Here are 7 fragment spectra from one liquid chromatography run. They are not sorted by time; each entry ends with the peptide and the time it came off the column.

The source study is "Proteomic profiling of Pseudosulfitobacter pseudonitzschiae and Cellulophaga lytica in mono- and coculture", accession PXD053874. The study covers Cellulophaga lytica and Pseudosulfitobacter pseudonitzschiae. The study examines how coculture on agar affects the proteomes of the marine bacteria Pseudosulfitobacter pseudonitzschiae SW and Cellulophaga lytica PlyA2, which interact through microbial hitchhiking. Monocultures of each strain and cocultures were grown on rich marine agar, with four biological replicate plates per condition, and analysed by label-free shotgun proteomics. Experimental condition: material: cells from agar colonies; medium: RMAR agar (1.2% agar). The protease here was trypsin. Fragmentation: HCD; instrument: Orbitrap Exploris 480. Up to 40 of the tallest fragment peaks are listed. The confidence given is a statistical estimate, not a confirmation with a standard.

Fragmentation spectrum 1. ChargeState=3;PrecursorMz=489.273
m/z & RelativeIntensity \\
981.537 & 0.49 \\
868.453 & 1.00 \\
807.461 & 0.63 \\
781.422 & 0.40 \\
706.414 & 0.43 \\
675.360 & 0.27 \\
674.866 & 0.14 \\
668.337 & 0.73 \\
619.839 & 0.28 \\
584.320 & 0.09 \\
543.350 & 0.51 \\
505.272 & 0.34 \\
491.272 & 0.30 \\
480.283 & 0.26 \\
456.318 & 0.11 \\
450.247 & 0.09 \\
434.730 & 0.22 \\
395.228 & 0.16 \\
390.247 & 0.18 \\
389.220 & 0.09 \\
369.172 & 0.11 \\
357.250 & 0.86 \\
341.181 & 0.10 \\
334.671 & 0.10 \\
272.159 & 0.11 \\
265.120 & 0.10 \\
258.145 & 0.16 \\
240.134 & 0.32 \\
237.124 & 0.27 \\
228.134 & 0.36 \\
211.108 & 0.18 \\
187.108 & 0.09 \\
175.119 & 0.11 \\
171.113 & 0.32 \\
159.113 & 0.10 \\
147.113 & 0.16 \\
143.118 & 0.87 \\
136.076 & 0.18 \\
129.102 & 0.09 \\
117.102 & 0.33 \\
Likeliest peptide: VQASVLSLYDSKR (high)
Interpreted peaks: {"Y immonium": 136.076, "int. SV-CO": 159.113, "y1": 175.119, "int. SV": 187.108, "b2-NH3": 211.108, "b2": 228.134, "int. ASV-H2O": 240.134, "int. ASV": 258.145, "y5(2+)": 334.671, "y3": 390.247, "y7(2+)": 434.730, "y8(2+)": 491.272, "y4": 505.272, "y10(2+)": 584.320, "y11(2+)": 619.839, "y5": 668.337, "y12-H2O(2+)": 674.866, "y12-NH3(2+)": 675.360, "y6": 781.422, "y7": 868.453, "y8": 981.537}
Apparently also in the isolation window: GLTYSVPLK (2+, m/z 489.29): y1 147.113, b2 171.113, b3 272.159, y3 357.250, y4 456.318, y5 543.350, y6 706.414, y7 807.461
RT (min): 26.5

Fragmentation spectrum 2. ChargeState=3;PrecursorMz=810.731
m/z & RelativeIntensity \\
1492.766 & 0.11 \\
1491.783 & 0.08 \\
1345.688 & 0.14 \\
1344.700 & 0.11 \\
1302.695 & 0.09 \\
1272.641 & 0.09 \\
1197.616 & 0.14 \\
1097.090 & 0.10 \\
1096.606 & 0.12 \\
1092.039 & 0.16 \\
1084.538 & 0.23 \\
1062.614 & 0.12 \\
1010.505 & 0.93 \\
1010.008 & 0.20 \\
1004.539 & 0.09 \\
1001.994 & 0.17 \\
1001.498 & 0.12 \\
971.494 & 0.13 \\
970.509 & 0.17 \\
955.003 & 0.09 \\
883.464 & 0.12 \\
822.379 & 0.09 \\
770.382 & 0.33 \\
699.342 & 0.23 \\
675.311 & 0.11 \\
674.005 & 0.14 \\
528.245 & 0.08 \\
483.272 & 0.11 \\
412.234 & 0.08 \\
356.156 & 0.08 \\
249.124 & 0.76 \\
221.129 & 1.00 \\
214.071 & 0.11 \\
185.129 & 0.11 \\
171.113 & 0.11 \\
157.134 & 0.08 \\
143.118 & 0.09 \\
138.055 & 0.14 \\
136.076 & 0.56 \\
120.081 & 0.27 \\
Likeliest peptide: TFYPGSNTAFFLNSLASEAHQK (high)
Interpreted peaks: {"F immonium": 120.081, "Y immonium": 136.076, "int. LA-CO": 157.134, "int. LA": 185.129, "a2": 221.129, "b2": 249.124, "int. PGSN": 356.156, "y3": 412.234, "y4": 483.272, "int. PGSNTA": 528.245, "y6": 699.342, "y7": 770.382, "y8": 883.464, "y9": 970.509, "y19-NH3(2+)": 1001.498, "y19-NH3(2+) 13C": 1001.994, "y19(2+)": 1010.008, "y10": 1084.538, "y11": 1197.616, "y12": 1344.700, "y13": 1491.783}
RT (min): 40.8

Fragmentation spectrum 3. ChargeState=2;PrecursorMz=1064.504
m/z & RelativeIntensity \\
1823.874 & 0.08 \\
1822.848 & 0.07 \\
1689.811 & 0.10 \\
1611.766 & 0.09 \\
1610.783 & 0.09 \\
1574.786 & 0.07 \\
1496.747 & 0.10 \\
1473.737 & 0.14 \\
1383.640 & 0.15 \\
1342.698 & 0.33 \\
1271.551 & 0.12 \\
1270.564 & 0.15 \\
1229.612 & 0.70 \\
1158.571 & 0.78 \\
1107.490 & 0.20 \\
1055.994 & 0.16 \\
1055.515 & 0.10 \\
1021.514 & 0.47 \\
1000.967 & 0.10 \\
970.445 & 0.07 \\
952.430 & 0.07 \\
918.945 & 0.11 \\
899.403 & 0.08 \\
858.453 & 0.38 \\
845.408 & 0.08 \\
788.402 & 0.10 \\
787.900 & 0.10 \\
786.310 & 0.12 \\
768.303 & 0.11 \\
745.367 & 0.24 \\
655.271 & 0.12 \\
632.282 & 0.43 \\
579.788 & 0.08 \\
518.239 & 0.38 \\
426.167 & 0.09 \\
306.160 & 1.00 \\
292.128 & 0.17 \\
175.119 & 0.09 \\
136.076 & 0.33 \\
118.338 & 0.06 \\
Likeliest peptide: GAYFDTMLAHYLINPDMR (high)
Interpreted peaks: {"Y immonium": 136.076, "y1": 175.119, "b3": 292.128, "y2": 306.160, "int. YFD": 426.167, "y4": 518.239, "y9(2+)": 579.788, "y5": 632.282, "b6": 655.271, "y6": 745.367, "b7-H2O": 768.303, "b7": 786.310, "y13(2+)": 787.900, "y13(2+) 13C": 788.402, "y14(2+)": 845.408, "y7": 858.453, "b8": 899.403, "y15(2+)": 918.945, "b9-H2O": 952.430, "b9": 970.445, "y8": 1021.514, "parent-NH3(2+)": 1055.994, "b10": 1107.490, "y9": 1158.571, "y10": 1229.612, "b11": 1270.564, "y11": 1342.698, "b12": 1383.640, "y12": 1473.737, "y13": 1574.786, "b14": 1610.783, "y14": 1689.811, "b16": 1822.848}
RT (min): 45.8

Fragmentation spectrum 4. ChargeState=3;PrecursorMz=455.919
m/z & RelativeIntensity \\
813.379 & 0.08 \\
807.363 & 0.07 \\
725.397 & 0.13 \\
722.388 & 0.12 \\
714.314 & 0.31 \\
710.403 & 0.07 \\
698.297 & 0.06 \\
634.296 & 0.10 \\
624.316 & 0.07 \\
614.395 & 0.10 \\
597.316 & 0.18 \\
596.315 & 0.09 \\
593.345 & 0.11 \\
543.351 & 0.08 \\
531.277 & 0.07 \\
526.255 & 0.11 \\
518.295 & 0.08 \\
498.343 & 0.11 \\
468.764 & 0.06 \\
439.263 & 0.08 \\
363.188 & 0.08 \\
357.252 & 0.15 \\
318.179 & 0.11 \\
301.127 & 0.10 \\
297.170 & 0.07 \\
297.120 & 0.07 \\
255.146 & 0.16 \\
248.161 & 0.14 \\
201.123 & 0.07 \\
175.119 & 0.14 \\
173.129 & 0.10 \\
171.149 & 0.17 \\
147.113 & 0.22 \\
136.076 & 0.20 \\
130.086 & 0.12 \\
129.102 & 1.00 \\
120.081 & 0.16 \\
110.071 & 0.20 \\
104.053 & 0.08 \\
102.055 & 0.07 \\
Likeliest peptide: SDKVTLEFKGNK (high)
Interpreted peaks: {"E immonium": 102.055, "F immonium": 120.081, "y1-H2O": 129.102, "y1-NH3": 130.086, "y1": 147.113, "y5(2+)": 297.170, "y3": 318.179, "y8(2+)": 468.764, "y9(2+)": 518.295, "b5": 531.277, "y5": 593.345, "y6": 722.388}
RT (min): 15.0

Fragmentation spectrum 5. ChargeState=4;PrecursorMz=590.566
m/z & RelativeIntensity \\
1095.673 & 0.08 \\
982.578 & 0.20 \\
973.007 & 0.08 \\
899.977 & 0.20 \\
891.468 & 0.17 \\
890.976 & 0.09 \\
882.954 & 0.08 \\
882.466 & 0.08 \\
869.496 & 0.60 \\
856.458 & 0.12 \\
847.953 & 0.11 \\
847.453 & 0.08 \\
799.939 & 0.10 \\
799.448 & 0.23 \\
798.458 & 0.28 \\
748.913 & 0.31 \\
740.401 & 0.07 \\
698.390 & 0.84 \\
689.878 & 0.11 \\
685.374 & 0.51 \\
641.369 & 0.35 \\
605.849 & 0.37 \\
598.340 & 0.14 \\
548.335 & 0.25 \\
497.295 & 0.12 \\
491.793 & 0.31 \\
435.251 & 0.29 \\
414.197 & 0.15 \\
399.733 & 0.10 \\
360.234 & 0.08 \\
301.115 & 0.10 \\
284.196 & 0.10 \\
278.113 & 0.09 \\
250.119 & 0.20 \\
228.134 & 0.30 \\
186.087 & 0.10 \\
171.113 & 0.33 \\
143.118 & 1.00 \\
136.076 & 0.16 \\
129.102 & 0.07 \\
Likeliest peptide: GILNYSNTTNADLIAISTHGRK (high)
Interpreted peaks: {"y1-H2O": 129.102, "Y immonium": 136.076, "a2": 143.118, "b2": 171.113, "int. NA": 186.087, "int. LN": 228.134, "int. NY-CO": 250.119, "int. NY": 278.113, "b3": 284.196, "int. NAD": 301.115, "y3": 360.234, "y7(2+)": 399.733, "int. NADL": 414.197, "y8(2+)": 435.251, "y9(2+)": 491.793, "y4": 497.295, "y10(2+)": 548.335, "y5": 598.340, "y11(2+)": 605.849, "y12(2+)": 641.369, "y6": 685.374, "y13-NH3(2+)": 689.878, "y13(2+)": 698.390, "y14-NH3(2+)": 740.401, "y14(2+)": 748.913, "y7": 798.458, "y16-H2O(2+)": 847.453, "y16-H2O(2+) 13C": 847.953, "y16(2+)": 856.458, "y8": 869.496, "y17-H2O(2+)": 890.976, "y17-NH3(2+)": 891.468, "y17(2+)": 899.977, "y9": 982.578, "y10": 1095.673}
RT (min): 29.6

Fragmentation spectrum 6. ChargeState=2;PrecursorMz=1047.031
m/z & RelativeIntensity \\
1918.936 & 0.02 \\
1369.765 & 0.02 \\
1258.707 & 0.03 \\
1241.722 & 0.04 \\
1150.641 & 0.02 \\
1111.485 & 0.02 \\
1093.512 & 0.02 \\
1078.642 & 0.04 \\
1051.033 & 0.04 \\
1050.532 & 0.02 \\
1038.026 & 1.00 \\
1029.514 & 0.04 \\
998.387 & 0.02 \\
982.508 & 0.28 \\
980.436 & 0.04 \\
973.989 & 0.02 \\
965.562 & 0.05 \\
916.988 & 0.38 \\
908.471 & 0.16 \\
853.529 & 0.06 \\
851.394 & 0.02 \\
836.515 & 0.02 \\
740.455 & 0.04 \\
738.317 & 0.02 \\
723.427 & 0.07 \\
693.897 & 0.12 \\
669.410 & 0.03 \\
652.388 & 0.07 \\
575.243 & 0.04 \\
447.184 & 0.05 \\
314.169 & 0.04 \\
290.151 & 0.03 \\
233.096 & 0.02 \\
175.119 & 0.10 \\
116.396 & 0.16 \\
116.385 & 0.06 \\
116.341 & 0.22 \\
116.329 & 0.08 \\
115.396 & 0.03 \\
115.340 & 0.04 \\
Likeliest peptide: EMPGYEQYIEIAPQIRR (high)
Interpreted peaks: {"y1": 175.119, "a2": 233.096, "int. EIA": 314.169, "int. PGYE": 447.184, "int. PGYEQ": 575.243, "y5-NH3": 652.388, "y5": 669.410, "y11(2+)": 693.897, "y6-NH3": 723.427, "y6": 740.455, "y7-NH3": 836.515, "y7": 853.529, "y15-NH3(2+)": 908.471, "y15(2+)": 916.988, "y8-NH3": 965.562, "y16-NH3(2+)": 973.989, "y16(2+)": 982.508, "b8": 998.387, "parent-H2O(2+)": 1038.026, "y9-NH3": 1078.642, "b9": 1111.485, "y10-NH3": 1241.722, "y10": 1258.707, "y11-NH3": 1369.765, "b16": 1918.936}
RT (min): 33.6

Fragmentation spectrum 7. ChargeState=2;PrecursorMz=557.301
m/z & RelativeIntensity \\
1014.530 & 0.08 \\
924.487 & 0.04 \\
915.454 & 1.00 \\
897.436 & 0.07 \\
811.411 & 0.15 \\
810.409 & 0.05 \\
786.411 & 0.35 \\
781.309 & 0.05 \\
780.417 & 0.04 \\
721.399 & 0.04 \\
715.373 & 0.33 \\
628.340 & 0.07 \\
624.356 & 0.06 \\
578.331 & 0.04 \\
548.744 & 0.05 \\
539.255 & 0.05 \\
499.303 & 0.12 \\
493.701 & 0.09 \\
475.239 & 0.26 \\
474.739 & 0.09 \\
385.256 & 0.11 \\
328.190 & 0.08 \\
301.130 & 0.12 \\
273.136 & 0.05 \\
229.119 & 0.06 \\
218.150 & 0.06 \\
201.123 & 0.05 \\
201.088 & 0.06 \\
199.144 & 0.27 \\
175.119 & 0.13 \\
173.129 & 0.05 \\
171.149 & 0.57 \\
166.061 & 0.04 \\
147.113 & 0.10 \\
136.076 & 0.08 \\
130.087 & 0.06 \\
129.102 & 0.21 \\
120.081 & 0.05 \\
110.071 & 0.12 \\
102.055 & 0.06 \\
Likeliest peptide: VVEASENPIR (high)
Interpreted peaks: {"E immonium": 102.055, "a2": 171.149, "y1": 175.119, "b2": 199.144, "int. EA": 201.088, "int. VE-CO": 201.123, "int. VE": 229.119, "b3": 328.190, "y3": 385.256, "y4": 499.303, "y5": 628.340, "y6": 715.373, "y7": 786.411, "y8-H2O": 897.436, "y8": 915.454, "y9": 1014.530}
RT (min): 15.3